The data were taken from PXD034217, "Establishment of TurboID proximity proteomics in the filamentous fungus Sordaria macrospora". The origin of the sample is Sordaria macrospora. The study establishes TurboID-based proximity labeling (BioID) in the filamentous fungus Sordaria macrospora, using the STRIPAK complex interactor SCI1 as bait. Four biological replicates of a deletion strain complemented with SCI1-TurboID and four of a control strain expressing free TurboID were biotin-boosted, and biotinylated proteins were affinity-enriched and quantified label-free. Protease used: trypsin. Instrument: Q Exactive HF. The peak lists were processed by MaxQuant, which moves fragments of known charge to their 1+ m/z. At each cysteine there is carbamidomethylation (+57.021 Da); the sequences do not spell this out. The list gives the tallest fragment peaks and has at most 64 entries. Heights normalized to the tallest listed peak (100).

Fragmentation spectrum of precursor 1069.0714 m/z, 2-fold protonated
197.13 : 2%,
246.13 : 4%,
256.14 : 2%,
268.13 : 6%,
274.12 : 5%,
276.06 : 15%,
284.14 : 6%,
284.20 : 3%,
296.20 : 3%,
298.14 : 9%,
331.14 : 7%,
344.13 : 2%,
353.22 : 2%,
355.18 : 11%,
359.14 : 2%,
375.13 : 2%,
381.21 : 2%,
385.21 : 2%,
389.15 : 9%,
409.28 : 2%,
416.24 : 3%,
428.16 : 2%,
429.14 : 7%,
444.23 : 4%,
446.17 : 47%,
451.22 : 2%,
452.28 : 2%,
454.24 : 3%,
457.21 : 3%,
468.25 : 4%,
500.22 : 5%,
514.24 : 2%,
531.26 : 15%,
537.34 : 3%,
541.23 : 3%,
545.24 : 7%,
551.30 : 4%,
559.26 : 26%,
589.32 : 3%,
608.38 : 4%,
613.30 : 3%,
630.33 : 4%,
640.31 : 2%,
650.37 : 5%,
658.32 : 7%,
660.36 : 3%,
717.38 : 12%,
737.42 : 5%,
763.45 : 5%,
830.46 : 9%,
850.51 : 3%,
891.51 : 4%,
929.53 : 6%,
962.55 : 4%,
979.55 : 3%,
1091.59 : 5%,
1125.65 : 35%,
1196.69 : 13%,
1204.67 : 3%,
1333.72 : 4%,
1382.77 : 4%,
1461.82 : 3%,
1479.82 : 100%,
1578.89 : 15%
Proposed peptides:
#1 DCLGIVPWAPVVLGAAELEK, probability 0.99
Formula: C98H157N23O28S
Calculated monoisotopic mass: 2136.1289 Da
Precursor error: -0.3 ppm
Backbone bonds with an ion: 13 of 19
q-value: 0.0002
From protein: Amidohydrolase-related domain-containing protein (SMACR_03114, A0A8S9A0P8)
Location: 104-123
Organism: Sordaria macrospora
Neutral mass: 2136.128 Da
Residues the ladder does not order: D1-C2, P10-V11, A16-K20
Interpreted peaks:
197.13 : 2% = internal VP,
246.13 : 4% = internal CL-CO,
256.14 : 2% = internal PW-CO,
268.13 : 6% = ?,
274.12 : 5% = internal CL,
276.06 : 15% = b2,
284.14 : 6% = internal PW,
284.20 : 3% = internal LGI,
296.20 : 3% = internal PVV,
298.14 : 9% = ?,
331.14 : 7% = internal CLG,
344.13 : 2% = ?,
353.22 : 2% = ?,
355.18 : 11% = internal PWA,
359.14 : 2% = ?,
375.13 : 2% = ?,
381.21 : 2% = ?,
385.21 : 2% = internal AAEL,
389.15 : 9% = b3,
409.28 : 2% = internal PVVL,
416.24 : 3% = ?,
428.16 : 2% = b4-H2O,
429.14 : 7% = ?,
444.23 : 4% = internal CLGI,
446.17 : 47% = b4,
451.22 : 2% = ?,
452.28 : 2% = ?,
454.24 : 3% = ?,
457.21 : 3% = ?,
468.25 : 4% = ?,
500.22 : 5% = ?,
514.24 : 2% = ?,
531.26 : 15% = a5,
537.34 : 3% = internal PVVLGA,
541.23 : 3% = ?,
545.24 : 7% = ?,
551.30 : 4% = internal PWAPV,
559.26 : 26% = b5,
589.32 : 3% = y5,
608.38 : 4% = ?,
613.30 : 3% = ?,
630.33 : 4% = a6,
640.31 : 2% = b6-H2O,
650.37 : 5% = internal PWAPVV,
658.32 : 7% = b6,
660.36 : 3% = y6,
717.38 : 12% = y7,
737.42 : 5% = ?,
763.45 : 5% = ?,
830.46 : 9% = y8,
850.51 : 3% = ?,
891.51 : 4% = ?,
929.53 : 6% = y9,
962.55 : 4% = ?,
979.55 : 3% = ?,
1091.59 : 5% = ?,
1125.65 : 35% = y11,
1196.69 : 13% = y12,
1204.67 : 3% = ?,
1333.72 : 4% = ?,
1382.77 : 4% = y13,
1461.82 : 3% = y14-H2O,
1479.82 : 100% = y14,
1578.89 : 15% = y15